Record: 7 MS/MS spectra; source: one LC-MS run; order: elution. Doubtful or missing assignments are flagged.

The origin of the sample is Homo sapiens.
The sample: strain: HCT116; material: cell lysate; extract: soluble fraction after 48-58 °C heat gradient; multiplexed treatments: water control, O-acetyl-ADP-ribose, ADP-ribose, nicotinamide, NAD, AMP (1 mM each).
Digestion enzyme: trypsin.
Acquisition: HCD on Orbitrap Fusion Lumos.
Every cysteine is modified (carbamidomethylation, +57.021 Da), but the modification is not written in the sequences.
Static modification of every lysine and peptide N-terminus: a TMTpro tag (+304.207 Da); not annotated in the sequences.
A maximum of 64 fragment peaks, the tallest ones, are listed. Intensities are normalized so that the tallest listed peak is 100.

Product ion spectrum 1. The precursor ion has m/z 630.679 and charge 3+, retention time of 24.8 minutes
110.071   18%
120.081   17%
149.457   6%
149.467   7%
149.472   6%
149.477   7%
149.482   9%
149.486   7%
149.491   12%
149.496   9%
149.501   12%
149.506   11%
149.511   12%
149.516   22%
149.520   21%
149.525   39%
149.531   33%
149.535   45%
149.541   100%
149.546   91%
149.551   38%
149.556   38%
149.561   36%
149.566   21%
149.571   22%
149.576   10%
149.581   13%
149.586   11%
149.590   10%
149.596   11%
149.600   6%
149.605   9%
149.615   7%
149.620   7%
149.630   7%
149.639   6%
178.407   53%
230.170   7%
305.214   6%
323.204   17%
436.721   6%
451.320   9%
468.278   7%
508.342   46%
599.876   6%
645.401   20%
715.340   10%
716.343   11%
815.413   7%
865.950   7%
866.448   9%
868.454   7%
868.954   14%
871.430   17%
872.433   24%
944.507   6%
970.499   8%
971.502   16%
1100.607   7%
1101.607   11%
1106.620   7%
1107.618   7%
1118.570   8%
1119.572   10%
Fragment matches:
* 451.320 = y1+ +K
* 508.342 = y2+ +G
* 645.401 = y3+ +H
* 323.204 = y3++
* 468.278 = b1+ +Y
* 715.340 = b3+ +SC
* 871.430 = b5+ +VG
* 970.499 = b6+ +V
* 110.071 = imm. H
* 120.081 = imm. F
* 305.214 = intact tag
Match: YSCVGVFQHGK
Confidence: 0.99
Other candidates: none close
Measured neutral mass: 1889.015 Da | Cleavage: one end was not made by the enzyme

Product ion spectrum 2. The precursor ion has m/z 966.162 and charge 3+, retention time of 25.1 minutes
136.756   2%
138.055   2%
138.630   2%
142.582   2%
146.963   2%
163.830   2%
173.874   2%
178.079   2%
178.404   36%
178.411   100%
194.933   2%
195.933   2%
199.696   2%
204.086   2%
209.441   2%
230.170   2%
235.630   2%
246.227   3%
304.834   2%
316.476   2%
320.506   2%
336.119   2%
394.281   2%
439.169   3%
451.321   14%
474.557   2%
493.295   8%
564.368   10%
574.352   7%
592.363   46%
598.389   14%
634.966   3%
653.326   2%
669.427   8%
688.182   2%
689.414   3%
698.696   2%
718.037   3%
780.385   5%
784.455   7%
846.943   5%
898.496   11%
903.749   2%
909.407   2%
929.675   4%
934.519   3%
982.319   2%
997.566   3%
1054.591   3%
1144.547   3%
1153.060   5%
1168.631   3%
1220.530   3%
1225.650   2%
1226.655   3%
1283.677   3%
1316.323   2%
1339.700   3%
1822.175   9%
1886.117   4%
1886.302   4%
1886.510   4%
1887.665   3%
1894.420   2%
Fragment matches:
* 451.321 = y1+ +K
* 598.389 = y2+ +F
* 669.427 = y3+ +A
* 784.455 = y4+ +D
* 898.496 = y5+ +N
* 997.566 = y6+ +V
* 1054.591 = y7+ +G
* 1168.631 = y9+ +GG
* 1225.650 = y10+ +G
* 1339.700 = y12+ +GG
* 1153.060 = y25++
* 493.295 = b2+ +ST
* 592.363 = b3+ +V
* 689.414 = b4+ +P
* 1144.547 = y25-NH3++
* 574.352 = b3-H2O+
* 564.368 = a3+
* 1226.655 = y10+ M+1
Match: STVPPPSSGSAGGGGGGGGGGGVNDAFK
Confidence: 0.90
Other candidates: none close
Measured neutral mass: 2895.464 Da | Cleavage: one end was not made by the enzyme

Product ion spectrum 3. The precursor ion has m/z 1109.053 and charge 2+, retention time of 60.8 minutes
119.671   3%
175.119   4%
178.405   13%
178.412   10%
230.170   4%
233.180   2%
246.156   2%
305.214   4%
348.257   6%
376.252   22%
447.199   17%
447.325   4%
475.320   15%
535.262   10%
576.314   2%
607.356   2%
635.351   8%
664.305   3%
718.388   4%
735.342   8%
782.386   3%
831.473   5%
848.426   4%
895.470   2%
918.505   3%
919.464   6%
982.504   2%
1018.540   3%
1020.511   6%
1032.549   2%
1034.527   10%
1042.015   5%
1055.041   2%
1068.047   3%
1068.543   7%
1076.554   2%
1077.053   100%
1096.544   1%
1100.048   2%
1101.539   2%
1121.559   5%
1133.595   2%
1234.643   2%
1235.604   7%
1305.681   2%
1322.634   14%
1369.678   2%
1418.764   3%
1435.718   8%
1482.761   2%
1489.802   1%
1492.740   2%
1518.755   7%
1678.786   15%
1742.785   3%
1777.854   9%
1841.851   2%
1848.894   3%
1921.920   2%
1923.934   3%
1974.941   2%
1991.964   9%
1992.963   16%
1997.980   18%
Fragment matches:
* 175.119 = y1+ +R
* 246.156 = y2+ +A
* 535.262 = y4+ +AW(diox)
* 664.305 = y5+ +E
* 735.342 = y6+ +A
* 848.426 = y7+ +I
* 919.464 = y8+ +A
* 1020.511 = y9+ +T
* 1121.559 = y10+ +T
* 1235.604 = y11+ +N
* 1322.634 = y12+ +S
* 1435.718 = y13+ +L
* 1742.785 = y15+ +CM(ox)
* 1841.851 = y16+ +V
* 376.252 = b1+ +A
* 475.320 = b2+ +V
* 635.351 = b3+ +C
* 782.386 = b4+ +M(ox)
* 895.470 = b5+ +L
* 982.504 = b6+ +S
* 1096.544 = b7+ +N
* 1369.678 = b10+ +TTA
* 1482.761 = b11+ +I
* 447.199 = y3-NH3+
* 1518.755 = y14-CH4SO+
* 1678.786 = y15-CH4SO+
* 1777.854 = y16-CH4SO+
* 718.388 = b4-CH4SO+
* 831.473 = b5-CH4SO+
* 918.505 = b6-CH4SO+
* 1032.549 = b7-CH4SO+
* 1133.595 = b8-CH4SO+
* 1234.643 = b9-CH4SO+
* 1305.681 = b10-CH4SO+
* 1418.764 = b11-CH4SO+
* 1489.802 = b12-CH4SO+
* 348.257 = a1+
* 447.325 = a2+
* 607.356 = a3+
* 1068.543 = a7+
* 1077.053 = precursor-CH4SO++
* 1100.048 = precursor-H2O++
* 305.214 = intact tag
Match: AVCM(ox)LSNTTAIAEAW(diox)AR
Confidence: 0.90
Other candidates: none close
Measured neutral mass: 2216.091 Da

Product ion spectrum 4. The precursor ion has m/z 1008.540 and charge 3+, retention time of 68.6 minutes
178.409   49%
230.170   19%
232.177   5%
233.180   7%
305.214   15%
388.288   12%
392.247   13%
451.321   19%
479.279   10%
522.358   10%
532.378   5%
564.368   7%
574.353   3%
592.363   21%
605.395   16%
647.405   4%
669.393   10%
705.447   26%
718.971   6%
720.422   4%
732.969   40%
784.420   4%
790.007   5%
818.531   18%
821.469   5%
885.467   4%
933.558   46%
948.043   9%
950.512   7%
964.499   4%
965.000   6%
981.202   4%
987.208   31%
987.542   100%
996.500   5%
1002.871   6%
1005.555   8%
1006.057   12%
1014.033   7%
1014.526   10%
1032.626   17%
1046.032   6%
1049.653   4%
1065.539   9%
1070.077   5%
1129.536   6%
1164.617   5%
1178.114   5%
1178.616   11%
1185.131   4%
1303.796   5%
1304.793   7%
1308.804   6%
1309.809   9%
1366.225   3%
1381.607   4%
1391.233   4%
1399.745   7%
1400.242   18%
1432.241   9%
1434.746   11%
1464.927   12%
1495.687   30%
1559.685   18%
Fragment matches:
* 451.321 = y1+ +K
* 522.358 = y2+ +A
* 669.393 = y3+ +M(ox)
* 784.420 = y4+ +D
* 885.467 = y5+ +T
* 1129.536 = y7+ +DE
* 1559.685 = y10+ +PW(diox)D
* 996.500 = y11++ +K
* 1046.032 = y12++ +V
* 392.247 = b1+ +S
* 479.279 = b2+ +S
* 592.363 = b3+ +I
* 705.447 = b4+ +L
* 818.531 = b5+ +L
* 933.558 = b6+ +D
* 1032.626 = b7+ +V
* 1464.927 = b8+ +K
* 732.969 = b8++
* 948.043 = b11++ +PW(diox)D
* 1005.555 = b12++ +D
* 1070.077 = b13++ +E
* 1178.114 = b15++ +TD
* 605.395 = y3-CH4SO+
* 720.422 = y4-CH4SO+
* 821.469 = y5-CH4SO+
* 950.512 = y6-CH4SO+
* 1065.539 = y7-CH4SO+
* 1495.687 = y10-CH4SO+
* 964.499 = y11-CH4SO++
* 1014.033 = y12-CH4SO++
* 574.353 = b3-H2O+
* 564.368 = a3+
* 987.208 = precursor-CH4SO+++
* 1002.871 = precursor-NH3+++
* 532.378 = int VK
* 647.405 = int DVK
* 305.214 = intact tag
* 965.000 = y11-CH4SO++ M+1
* 987.542 = precursor-CH4SO+++ M+1
* 1006.057 = b12++ M+1
* 1014.526 = y12-CH4SO++ M+1
* 1178.616 = b15++ M+1
Match: SSILLDVKPW(diox)DDETDM(ox)AK
Confidence: 0.85
Other candidates: none close
Measured neutral mass: 3022.598 Da

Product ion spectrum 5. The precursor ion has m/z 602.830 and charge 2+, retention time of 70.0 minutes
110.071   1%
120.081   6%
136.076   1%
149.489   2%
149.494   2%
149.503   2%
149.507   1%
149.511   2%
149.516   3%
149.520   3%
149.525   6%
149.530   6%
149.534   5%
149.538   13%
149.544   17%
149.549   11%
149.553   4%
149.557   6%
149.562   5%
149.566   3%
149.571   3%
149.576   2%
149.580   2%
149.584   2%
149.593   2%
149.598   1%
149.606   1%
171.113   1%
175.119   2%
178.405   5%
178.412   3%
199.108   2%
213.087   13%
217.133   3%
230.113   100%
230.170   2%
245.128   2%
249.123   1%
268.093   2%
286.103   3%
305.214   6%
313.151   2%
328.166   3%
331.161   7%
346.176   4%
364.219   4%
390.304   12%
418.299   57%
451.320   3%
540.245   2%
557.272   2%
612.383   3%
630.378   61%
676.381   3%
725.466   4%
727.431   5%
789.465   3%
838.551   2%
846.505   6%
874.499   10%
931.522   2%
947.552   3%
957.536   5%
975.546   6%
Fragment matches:
* 230.113 = y2+ +PN
* 331.161 = y3+ +T
* 418.299 = b1+ +L
* 630.378 = b3+ +PD
* 727.431 = b4+ +P
* 874.499 = b5+ +F
* 975.546 = b6+ +T
* 213.087 = y2-NH3+
* 313.151 = y3-H2O+
* 557.272 = y5-H2O+
* 957.536 = b6-H2O+
* 390.304 = a1+
* 846.505 = a5+
* 947.552 = a6+
* 171.113 = int TP-CO
* 199.108 = int TP
* 217.133 = int PF-CO
* 245.128 = int PF
* 249.123 = int FT
* 328.166 = int PFT-H2O
* 346.176 = int PFT
* 120.081 = imm. F
* 305.214 = intact tag
Match: LPDPFTPN
Confidence: 0.95
Other candidates: none close
Measured neutral mass: 1203.645 Da | Cleavage: one end was not made by the enzyme

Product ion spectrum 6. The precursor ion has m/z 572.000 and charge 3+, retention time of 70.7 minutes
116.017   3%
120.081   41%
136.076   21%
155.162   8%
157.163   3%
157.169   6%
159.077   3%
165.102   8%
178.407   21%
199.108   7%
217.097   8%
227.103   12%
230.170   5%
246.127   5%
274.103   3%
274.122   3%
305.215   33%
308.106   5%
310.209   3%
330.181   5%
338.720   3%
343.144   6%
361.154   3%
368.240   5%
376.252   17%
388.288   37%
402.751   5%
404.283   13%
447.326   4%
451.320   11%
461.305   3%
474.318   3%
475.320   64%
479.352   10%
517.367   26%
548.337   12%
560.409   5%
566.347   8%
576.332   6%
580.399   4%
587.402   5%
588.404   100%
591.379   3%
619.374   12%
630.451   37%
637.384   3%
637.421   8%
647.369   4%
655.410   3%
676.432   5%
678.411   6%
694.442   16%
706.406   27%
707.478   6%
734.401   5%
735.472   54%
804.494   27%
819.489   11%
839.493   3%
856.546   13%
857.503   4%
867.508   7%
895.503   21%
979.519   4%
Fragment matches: no ion series assigned
Match: not identified
Measured neutral mass: 1712.978 Da

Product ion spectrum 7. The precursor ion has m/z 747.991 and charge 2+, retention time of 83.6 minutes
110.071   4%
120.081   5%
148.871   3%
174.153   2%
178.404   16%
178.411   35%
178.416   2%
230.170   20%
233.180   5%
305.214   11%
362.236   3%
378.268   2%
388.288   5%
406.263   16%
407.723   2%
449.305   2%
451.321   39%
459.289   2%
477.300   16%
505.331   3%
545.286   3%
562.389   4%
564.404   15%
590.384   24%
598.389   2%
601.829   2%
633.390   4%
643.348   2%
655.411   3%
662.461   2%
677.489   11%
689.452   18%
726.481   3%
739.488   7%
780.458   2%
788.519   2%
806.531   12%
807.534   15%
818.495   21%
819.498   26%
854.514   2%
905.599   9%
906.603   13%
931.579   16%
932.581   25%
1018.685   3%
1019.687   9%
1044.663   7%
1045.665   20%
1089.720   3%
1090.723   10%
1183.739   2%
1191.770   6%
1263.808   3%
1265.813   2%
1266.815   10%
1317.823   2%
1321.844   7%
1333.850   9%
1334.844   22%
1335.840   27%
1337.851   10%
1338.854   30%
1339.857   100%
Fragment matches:
* 451.321 = y1+ +K
* 564.404 = y2+ +L
* 677.489 = y3+ +L
* 806.531 = y4+ +E
* 905.599 = y5+ +V
* 1018.685 = y6+ +L
* 1089.720 = y7+ +A
* 406.263 = b1+ +T
* 477.300 = b2+ +A
* 590.384 = b3+ +L
* 689.452 = b4+ +V
* 818.495 = b5+ +E
* 931.579 = b6+ +L
* 1044.663 = b7+ +L
* 788.519 = y4-H2O+
* 459.289 = b2-H2O+
* 378.268 = a1+
* 449.305 = a2+
* 562.389 = a3+
* 305.214 = intact tag
Match: TALVELLK
Confidence: 0.99
Other candidates: none close
Measured neutral mass: 1493.967 Da | Cleavage: one end was not made by the enzyme